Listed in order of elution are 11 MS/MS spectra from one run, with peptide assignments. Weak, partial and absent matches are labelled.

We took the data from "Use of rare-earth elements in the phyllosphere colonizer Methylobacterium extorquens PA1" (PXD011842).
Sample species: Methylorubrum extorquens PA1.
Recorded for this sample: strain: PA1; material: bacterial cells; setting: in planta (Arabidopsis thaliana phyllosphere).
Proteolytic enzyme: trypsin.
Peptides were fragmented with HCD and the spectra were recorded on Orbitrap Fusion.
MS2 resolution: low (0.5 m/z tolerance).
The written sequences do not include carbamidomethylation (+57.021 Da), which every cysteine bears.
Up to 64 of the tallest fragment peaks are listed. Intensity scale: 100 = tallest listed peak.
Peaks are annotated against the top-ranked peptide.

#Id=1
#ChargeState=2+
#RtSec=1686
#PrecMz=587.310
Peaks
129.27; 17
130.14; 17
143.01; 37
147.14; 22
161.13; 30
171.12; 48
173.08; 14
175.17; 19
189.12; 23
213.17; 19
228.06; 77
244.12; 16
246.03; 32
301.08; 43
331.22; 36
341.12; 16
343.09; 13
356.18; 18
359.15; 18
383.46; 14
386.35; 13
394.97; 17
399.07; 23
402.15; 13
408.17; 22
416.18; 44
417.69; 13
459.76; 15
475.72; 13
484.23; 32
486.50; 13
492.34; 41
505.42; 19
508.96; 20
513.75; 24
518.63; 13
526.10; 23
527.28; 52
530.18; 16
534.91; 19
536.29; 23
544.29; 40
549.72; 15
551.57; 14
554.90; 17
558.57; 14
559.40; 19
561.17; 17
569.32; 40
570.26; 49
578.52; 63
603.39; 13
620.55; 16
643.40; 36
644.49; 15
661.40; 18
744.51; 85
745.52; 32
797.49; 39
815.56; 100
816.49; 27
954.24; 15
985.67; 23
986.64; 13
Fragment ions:
815.56 y8
744.51 y7
228.06 b3-H2O
578.52 precursor-H2O++
171.12 b2-H2O
416.18 y4
301.08 y3
544.29 y5
331.22 a4
643.40 y6
745.52 y7 isotope
246.03 b3
161.13 a2
816.49 y8 isotope
189.12 b2
985.67 y10
147.14 y1
359.15 b4
244.12 y2
341.12 b4-H2O
644.49 y6 isotope
986.64 y10 isotope
402.15 a5
Putative peptide: STGLATVQN(deam)GPK
Confidence: confident
Other possibilities: none

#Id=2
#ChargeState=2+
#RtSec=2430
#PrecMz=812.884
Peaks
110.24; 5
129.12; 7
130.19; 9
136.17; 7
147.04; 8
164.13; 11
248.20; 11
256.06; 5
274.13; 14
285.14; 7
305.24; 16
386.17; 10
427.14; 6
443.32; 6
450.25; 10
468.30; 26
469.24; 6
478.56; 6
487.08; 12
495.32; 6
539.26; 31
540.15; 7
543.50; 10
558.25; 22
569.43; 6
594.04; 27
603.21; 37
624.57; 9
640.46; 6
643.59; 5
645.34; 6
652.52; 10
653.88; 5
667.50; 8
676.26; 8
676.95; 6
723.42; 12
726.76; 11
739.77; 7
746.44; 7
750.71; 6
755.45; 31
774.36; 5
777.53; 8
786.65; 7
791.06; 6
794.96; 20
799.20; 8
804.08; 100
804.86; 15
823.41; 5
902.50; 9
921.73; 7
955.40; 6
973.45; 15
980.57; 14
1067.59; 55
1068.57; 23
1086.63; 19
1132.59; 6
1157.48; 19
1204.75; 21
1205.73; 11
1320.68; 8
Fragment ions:
804.08 precursor-H2O++
1067.59 y10
603.21 y11++
539.26 y5
755.45 y14++
594.04 y11-H2O++
468.30 y4
558.25 b5
1204.75 y11
1157.48 b11
1086.63 b10
305.24 y3
973.45 b9
980.57 y9
274.13 b3
723.42 y7
726.76 y13++
248.20 y2
1205.73 y11 isotope
652.52 y6
450.25 y4-H2O
130.19 y1-NH3
902.50 b8
667.50 y12-H2O++
1320.68 b12
147.04 y1
136.17 Imm-Y
540.15 y5 isotope
129.12 y1-H2O
645.34 b6
469.24 y4 isotope
955.40 b9-H2O
256.06 b3-H2O
110.24 Imm-H
774.36 b7
Putative peptide: N(deam)GTFHSEQAIAYGTK
Confidence: confident
Other possibilities: none

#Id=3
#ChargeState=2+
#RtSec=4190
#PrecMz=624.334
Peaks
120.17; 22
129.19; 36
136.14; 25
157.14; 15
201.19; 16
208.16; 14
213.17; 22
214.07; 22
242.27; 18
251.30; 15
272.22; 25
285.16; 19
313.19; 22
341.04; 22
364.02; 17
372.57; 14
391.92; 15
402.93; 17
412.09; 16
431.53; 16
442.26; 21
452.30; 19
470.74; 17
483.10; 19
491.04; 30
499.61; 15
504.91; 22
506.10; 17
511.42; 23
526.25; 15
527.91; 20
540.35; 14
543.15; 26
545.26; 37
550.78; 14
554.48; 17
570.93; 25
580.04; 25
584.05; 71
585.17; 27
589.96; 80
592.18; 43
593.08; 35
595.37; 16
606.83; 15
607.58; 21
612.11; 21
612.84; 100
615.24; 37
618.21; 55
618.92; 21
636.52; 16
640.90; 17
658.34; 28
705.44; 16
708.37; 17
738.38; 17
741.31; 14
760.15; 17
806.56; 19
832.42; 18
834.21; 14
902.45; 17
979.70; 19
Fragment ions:
592.18 y5
615.24 precursor-H2O++
129.19 a1
491.04 y4
543.15 b5
214.07 b2
313.19 b3
442.26 b4
285.16 a3
705.44 y6
157.14 b1
Putative peptide: (carb)-LGVETLTTTNR
Confidence: fairly confident
Other possibilities: none

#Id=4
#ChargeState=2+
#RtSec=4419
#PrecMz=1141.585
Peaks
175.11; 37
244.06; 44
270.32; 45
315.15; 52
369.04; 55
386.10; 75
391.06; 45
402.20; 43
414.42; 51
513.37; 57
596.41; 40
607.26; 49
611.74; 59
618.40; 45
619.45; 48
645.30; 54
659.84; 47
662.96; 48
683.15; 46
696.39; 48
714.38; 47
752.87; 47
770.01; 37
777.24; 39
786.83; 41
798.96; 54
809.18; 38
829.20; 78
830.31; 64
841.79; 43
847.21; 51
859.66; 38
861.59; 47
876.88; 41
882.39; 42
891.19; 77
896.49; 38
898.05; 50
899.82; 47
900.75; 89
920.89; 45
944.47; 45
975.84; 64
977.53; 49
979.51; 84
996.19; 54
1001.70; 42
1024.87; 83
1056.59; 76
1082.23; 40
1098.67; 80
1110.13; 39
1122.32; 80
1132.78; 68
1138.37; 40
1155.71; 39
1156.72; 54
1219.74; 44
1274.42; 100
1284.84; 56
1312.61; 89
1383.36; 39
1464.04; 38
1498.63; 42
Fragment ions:
1312.61 b14
1098.67 y10
513.37 b6
315.15 b4
414.42 b5
618.40 y6
391.06 y3
244.06 b3
1155.71 y11
175.11 y1
Putative peptide: AGDAVVLTGWGVGETHLGGLSER as its M+1 isotope
Confidence: fairly confident
Other possibilities: none

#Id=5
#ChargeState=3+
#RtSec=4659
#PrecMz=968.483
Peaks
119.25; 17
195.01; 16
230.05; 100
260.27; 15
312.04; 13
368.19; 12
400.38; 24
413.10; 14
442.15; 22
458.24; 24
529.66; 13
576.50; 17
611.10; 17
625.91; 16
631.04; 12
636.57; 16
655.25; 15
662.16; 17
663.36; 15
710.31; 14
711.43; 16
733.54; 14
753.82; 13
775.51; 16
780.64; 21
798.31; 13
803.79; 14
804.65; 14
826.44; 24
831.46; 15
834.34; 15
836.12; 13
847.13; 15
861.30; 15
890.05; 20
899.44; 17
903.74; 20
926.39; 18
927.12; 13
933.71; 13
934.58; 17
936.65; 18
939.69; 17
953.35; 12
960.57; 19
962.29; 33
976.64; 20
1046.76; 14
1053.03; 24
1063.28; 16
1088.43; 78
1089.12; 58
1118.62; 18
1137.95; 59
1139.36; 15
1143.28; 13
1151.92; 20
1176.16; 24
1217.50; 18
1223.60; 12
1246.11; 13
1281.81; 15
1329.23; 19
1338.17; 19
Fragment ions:
230.05 b2
1088.43 y20++
1137.95 y21++
962.29 precursor-H2O+++
1053.03 y19++
458.24 b4
903.74 y16++
1217.50 y10
1118.62 y9
260.27 y2
710.31 b7-H2O
803.79 y14++
1223.60 y23++
Putative peptide: TQLDGNVAALN(deam)AETGETVWKVENSDIK
Confidence: leaning
Other possibilities: none

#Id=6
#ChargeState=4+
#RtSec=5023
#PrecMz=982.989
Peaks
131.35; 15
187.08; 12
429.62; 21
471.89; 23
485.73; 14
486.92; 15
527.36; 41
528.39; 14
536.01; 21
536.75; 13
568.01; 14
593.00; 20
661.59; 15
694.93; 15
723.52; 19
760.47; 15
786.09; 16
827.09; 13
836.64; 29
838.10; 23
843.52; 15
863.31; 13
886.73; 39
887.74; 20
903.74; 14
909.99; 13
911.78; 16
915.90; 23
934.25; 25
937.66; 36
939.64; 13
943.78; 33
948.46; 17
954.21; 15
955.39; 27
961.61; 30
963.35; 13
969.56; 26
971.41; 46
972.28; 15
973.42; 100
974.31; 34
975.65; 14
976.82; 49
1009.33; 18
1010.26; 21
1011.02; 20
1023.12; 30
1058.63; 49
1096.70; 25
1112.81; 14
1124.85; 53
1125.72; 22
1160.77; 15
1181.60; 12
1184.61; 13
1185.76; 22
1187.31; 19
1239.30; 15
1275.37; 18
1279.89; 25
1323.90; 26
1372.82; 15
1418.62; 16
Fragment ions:
973.42 y19++
527.36 y5
937.66 y18++
836.64 y16++
1279.89 y25++
1096.70 y31+++ or b30+++
593.00 b9++
843.52 b14++
1372.82 y27++
528.39 y5 isotope
1184.61 b9
Putative peptide: FHNELEDWLVSGEEQAVATTTVAARPAPEHDPAIAR as its M+1 isotope
Confidence: fairly confident
Other possibilities: none

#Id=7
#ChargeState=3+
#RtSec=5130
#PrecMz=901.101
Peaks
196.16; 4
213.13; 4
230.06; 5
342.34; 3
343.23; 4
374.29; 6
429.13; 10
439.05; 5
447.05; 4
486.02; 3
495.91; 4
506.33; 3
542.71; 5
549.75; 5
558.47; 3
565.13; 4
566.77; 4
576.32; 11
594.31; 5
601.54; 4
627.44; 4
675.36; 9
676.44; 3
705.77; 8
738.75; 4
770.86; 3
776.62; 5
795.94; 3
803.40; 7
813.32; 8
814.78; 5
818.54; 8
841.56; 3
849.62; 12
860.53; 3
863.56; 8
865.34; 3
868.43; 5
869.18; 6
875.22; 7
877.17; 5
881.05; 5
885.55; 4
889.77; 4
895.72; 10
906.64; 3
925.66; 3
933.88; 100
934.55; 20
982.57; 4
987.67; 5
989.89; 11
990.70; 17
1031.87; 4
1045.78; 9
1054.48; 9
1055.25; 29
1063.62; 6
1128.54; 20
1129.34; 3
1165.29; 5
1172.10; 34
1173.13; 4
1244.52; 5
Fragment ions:
933.88 y16++
1128.54 y19++
849.62 y14++
576.32 b5-H2O
989.89 y17++ or y9
429.13 b4-H2O
1054.48 y18++
1045.78 y18-H2O++
675.36 y6
705.77 b18+++
803.40 y7
374.29 y3
594.31 b5
343.23 b3-NH3
676.44 y6 isotope
Putative peptide: (carb)-STQSFEIPAEFREFADKSVDQAR
Confidence: doubtful
Other possibilities: none

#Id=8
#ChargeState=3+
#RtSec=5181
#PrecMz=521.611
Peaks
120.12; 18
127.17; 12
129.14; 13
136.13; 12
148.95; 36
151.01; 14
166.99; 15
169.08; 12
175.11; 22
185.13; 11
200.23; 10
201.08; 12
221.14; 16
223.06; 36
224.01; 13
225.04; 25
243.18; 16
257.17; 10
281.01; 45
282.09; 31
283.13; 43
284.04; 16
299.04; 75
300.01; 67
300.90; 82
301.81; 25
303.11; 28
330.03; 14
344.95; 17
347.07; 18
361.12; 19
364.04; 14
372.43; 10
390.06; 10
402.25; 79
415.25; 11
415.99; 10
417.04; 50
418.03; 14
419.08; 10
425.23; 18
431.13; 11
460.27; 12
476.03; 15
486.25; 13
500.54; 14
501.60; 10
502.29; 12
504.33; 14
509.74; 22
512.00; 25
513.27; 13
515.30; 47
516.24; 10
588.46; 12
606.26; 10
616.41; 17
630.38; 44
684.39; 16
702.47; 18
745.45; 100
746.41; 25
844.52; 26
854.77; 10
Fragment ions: -
Putative peptide: none found

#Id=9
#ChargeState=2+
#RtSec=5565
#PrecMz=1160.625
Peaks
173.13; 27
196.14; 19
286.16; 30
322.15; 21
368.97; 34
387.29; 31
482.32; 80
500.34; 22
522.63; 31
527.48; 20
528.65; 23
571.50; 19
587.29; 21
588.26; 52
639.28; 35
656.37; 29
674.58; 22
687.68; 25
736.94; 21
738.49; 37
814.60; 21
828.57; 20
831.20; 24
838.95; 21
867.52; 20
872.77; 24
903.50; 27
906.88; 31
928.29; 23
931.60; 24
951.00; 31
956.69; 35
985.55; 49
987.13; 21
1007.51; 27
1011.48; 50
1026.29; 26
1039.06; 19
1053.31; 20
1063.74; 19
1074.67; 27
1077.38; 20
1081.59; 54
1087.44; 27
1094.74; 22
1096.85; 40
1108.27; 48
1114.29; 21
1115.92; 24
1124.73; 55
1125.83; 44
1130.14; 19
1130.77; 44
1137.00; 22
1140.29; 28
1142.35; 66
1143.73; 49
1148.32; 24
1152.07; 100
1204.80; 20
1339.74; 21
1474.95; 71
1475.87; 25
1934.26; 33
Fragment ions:
1152.07 precursor-H2O++
482.32 b4-H2O
1474.95 y13
1934.26 y18
387.29 b3
286.16 b2
656.37 b6-H2O
173.13 b1
1074.67 y20++
1475.87 y13 isotope
931.60 y8
1094.74 y9
500.34 b4
674.58 b6
587.29 b5
828.57 b8-H2O
867.52 y16++
Putative peptide: (carb)-ELTLSSTAPALVYEEGSLIKR
Confidence: tentative
Other possibilities: none

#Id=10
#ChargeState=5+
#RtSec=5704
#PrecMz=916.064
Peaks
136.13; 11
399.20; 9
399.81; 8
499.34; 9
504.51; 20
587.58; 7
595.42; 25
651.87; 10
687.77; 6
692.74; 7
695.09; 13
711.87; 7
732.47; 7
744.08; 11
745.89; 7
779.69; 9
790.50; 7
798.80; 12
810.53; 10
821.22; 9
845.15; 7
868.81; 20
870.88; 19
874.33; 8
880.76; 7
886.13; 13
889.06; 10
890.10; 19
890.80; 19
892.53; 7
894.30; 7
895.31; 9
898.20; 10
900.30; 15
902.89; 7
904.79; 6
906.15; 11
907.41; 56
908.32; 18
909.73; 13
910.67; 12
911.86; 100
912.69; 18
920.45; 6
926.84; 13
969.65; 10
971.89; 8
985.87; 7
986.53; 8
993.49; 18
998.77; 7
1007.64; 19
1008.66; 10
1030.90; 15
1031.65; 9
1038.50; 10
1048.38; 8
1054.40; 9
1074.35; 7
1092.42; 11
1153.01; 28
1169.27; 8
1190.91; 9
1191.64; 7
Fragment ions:
1153.01 b31+++
595.42 b10++
504.51 y8++
1007.64 y8
993.49 y26+++
926.84 y24+++
744.08 b13++
651.87 b11++
1008.66 y8 isotope
969.65 y25+++
1190.91 b32+++
399.20 y6++
732.47 b6
790.50 y14++
1074.35 b9
892.53 y7-H2O
Putative peptide: IADRM(ox)EDNLDLIALAETWDN(deam)GKPIRETTAADIPLAIDHWR
Confidence: leaning
Other possibilities: IADRM(ox)EDNLDLIALAETWDNGKPIRETTAADIPLAIDHWR as its M+1 isotope (doubtful)

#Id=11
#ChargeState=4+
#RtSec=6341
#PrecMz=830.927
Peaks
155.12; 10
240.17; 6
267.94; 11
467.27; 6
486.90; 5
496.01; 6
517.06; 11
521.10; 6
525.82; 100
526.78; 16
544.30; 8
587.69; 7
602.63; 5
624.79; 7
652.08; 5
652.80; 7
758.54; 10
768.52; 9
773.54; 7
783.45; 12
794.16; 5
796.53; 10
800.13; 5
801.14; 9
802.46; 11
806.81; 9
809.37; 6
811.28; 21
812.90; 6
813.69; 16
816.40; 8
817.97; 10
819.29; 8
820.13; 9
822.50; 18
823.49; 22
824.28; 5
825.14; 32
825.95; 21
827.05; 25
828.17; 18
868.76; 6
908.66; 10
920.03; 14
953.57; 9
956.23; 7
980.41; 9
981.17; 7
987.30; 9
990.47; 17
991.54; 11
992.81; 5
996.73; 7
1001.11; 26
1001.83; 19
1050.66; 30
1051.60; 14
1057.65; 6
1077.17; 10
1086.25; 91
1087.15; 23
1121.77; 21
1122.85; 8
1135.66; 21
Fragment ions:
525.82 y9++
1086.25 b19++
1050.66 y9
1001.11 b17++
1135.66 b20++
811.28 y15++
990.47 b8
1051.60 y9 isotope
783.45 y6
991.54 b8 isotope
1077.17 b19-H2O++
953.57 y8
544.30 b9++
467.27 y3
1057.65 b18++
496.01 b8++
Putative peptide: RLDDDFLDPLVFRPDSVLGVPGLMNAYER as its M+1 isotope
Confidence: fairly confident
Other possibilities: none